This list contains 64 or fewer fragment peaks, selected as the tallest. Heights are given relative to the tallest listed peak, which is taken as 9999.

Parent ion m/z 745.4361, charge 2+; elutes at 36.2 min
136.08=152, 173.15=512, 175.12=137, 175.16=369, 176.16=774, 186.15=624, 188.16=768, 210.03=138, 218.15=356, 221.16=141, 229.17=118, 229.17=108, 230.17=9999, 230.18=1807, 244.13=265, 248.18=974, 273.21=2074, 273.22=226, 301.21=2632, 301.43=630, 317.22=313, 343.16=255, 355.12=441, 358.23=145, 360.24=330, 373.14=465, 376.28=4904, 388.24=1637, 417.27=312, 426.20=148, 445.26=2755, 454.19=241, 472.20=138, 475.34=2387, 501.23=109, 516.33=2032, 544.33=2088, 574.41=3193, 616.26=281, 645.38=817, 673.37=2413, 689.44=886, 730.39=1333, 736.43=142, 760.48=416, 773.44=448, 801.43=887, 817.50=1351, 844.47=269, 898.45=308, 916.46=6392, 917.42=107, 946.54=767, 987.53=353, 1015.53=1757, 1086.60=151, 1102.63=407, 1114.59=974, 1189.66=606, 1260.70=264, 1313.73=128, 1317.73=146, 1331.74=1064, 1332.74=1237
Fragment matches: 376.28 = y1 +K[+229.1629], 475.34 = y2 +V, 574.41 = y3 +V, 689.44 = y4 +D, 760.48 = y5 +A, 817.50 = y6 +G, 946.54 = y7 +E, 1102.63 = y9 +GV, 1189.66 = y10 +S, 301.21 = b1 +[+229.1629]-A, 388.24 = b2 +S, 445.26 = b3 +G, 544.33 = b4 +V, 673.37 = b5 +E, 730.39 = b6 +G, 801.43 = b7 +A, 916.46 = b8 +D, 1015.53 = b9 +V, 1114.59 = b10 +V, 898.45 = b8-H2O, 273.21 = a1, 360.24 = a2, 417.27 = a3, 516.33 = a4, 645.38 = a5, 773.44 = a7, 987.53 = a9, 1086.60 = a10, 736.43 = parent-H2O(2+), 244.13 = int(SGV), 343.16 = int(GVEG), 373.14 = int(EGAD), 230.17 = intact tag
Peptide call: [+229.1629]-ASGVEGADVVK[+229.1629]
Assignment confidence: firm
Modified residues: a TMT 6/10/11-plex tag on the N-terminus and a TMT 6/10/11-plex tag on K11
Elemental formula: C59[13C]8H114N14[15N]2O21
Explained intensity: 81%
Backbone bonds with an ion: 10 of 10
From protein: Hexokinase-1 (Hk1, P17710)
Taxon: Mus musculus
Order not fixed by the main ion series: none

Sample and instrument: Sample species: Mus musculus. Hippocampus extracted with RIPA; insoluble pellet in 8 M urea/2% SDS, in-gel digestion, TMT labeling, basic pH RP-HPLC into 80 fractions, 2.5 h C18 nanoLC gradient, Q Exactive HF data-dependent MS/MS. Recorded for this sample: run type: fraction series; material: hippocampus; time: 12 months of age; extract: RIPA-insoluble fraction (8 M urea, 2% SDS); tmt mix: wild type and N40K transgenic; fraction: 33. The proteins were cleaved with trypsin. Note that the data were acquired on Q Exactive HF with HCD fragmentation.